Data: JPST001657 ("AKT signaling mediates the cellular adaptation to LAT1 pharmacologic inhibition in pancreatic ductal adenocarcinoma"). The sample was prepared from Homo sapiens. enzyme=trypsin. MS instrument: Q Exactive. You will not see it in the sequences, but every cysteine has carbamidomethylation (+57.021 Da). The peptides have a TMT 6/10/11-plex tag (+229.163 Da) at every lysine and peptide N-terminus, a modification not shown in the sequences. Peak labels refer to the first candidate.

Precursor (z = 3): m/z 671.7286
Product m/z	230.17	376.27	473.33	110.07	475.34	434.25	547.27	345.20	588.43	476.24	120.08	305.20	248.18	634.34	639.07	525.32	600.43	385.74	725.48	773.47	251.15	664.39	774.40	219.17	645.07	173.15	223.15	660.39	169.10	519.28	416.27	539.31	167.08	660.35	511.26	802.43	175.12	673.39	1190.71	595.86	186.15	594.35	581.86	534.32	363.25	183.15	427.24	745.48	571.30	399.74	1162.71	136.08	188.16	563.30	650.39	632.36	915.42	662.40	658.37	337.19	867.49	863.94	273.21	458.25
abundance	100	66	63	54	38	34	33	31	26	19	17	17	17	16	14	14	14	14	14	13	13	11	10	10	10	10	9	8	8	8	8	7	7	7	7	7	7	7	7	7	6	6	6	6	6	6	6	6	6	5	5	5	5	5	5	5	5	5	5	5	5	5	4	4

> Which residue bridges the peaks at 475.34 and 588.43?
Taking the difference yields 113.09, in agreement with leucine or isoleucine (L/I), residue mass 113.08.

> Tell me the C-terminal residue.
It is lysine (K).

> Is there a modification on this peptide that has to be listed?
Yes, namely phosphorylation on S6.

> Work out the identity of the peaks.
230.17 [tag ion]; 376.27 [y1]; 110.07 [immonium H]; 475.34 [y2]; 434.25 [b6-H3PO4²⁺]; 345.20 [b1]; 588.43 [y3]; 639.07 [prec-H3PO4³⁺]; 725.48 [y4]; 664.39 [b10-H3PO4²⁺]; 539.31 [b8-H3PO4²⁺]; 1190.71 [b9-H3PO4]; 595.86 [b9-H3PO4²⁺]; 363.25 [y4²⁺]; 571.30 [b3-NH3]; 399.74 [b5²⁺]; 867.49 [b6-H3PO4]

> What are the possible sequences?
DSRPLS[+79.9663]PILHIVK (prob. 0.98)

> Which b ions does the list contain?
b1 and b5.